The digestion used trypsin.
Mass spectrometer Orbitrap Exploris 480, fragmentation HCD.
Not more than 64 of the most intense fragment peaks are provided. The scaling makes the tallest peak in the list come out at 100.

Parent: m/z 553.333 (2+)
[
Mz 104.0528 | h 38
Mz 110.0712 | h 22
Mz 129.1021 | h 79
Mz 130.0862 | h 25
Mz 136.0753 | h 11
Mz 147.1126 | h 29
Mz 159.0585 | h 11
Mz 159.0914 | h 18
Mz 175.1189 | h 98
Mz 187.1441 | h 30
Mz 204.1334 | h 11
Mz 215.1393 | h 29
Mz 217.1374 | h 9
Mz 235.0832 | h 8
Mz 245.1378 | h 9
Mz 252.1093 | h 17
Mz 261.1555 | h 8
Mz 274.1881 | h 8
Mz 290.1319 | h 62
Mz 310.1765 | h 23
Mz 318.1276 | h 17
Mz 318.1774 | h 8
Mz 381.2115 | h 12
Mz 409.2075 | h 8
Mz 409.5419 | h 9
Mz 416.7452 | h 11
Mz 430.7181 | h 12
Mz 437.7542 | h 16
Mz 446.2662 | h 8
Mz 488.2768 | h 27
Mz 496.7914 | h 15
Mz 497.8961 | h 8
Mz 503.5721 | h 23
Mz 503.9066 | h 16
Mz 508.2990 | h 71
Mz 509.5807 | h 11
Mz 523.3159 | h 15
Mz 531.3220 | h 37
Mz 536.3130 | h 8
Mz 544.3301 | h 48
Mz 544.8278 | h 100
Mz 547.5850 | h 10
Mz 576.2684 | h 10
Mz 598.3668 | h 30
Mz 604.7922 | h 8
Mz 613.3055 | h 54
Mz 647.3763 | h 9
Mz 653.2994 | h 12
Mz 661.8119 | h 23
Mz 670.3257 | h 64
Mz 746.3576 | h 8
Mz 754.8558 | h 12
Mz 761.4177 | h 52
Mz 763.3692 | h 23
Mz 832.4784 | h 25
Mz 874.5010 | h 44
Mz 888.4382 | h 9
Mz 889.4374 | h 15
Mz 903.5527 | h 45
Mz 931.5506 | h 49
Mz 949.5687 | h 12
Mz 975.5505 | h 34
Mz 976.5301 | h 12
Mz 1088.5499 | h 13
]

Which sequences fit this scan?
  ITINRPHVR, probability 99%

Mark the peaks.
y1 +R 175.1189; y2 +V 274.1881; y4 +PH 508.2990; y7²⁺ +INR 446.2662; y8²⁺ +T 496.7914; b2 +IT 215.1393; b5 +INR 598.3668; b7 +PH 832.4784; b7²⁺ 416.7452; b8 +V 931.5506; y5-NH3 647.3763; y6-NH3 761.4177; y6-NH3²⁺ 381.2115; y7-NH3 874.5010; y7-NH3²⁺ 437.7542; y8-NH3 975.5505; y8-NH3²⁺ 488.2768; a2 187.1441; a8 903.5527; precursor-H2O²⁺ 544.3301; imm. H 110.0712

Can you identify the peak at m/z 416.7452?
m/z 416.7452 is due to b7²⁺, that is, the first 7 residues (ITINRPH), charge 2+.

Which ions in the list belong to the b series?
b2, b5, b7 and b8.

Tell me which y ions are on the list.
y1, y2, y4, y7 and y8.

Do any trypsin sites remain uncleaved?
None present.